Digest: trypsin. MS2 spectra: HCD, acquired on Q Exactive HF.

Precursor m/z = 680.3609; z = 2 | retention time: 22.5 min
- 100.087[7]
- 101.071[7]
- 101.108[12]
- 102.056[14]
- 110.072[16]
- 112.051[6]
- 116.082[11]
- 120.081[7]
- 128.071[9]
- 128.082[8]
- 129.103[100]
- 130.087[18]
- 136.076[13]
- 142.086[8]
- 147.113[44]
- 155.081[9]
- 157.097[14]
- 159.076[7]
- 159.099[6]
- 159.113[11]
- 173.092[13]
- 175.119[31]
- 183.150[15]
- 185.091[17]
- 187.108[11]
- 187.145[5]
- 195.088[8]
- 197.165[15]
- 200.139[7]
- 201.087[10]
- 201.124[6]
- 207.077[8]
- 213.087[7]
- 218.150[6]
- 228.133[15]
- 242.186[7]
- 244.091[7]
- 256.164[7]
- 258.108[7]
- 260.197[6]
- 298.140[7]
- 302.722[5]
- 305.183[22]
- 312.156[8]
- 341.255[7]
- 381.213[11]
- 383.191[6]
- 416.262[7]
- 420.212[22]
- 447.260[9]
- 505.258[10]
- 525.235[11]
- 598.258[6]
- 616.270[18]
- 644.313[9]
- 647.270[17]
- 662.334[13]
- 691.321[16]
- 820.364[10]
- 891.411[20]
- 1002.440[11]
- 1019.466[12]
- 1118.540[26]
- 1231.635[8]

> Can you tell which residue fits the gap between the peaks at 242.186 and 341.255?
The match is valine (V): gap 99.069, residue mass 99.068.

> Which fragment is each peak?
y1+ (147.113), y2+ (218.150), y3+ (305.183), y5+ (505.258), y7+ (691.321), y8+ (820.364), y9+ (891.411), y10+ (1019.466), y11+ (1118.540), y12+ (1231.635), b2+ (242.186), b3+ (341.255), y1-H2O+ (129.103), y1-NH3+ (130.087), y2-H2O+ (200.139), y2-NH3+ (201.124), y10-NH3+ (1002.440), a1+ (101.108), internal AEG (258.108), Q immonium (101.071), E immonium (102.056)

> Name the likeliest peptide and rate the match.
KIVQAEGEAESAK
Estimated probability: 0.99